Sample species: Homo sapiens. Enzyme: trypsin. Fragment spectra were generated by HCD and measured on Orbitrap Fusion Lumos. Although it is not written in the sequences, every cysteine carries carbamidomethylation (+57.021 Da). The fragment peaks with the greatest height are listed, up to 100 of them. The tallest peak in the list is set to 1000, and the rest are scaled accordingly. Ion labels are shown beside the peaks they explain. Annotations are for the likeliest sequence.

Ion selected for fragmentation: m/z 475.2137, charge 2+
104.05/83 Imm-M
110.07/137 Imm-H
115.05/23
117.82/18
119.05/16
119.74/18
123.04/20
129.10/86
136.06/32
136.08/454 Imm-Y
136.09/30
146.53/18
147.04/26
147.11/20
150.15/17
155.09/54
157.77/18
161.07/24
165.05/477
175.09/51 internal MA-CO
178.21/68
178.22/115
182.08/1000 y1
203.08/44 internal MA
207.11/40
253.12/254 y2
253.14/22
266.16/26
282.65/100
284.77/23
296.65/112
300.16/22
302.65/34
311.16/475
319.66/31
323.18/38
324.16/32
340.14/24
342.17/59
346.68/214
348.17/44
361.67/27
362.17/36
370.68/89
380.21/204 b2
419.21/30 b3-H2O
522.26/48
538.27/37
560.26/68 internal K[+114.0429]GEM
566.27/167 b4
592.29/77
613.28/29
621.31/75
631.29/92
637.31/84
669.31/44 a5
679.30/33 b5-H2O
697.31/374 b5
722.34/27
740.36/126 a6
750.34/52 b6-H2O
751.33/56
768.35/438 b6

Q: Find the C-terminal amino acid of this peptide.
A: Y, tyrosine.

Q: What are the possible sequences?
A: {"HK[+114.0429]GEMAY": 0.95}

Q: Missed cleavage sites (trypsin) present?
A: Zero missed sites.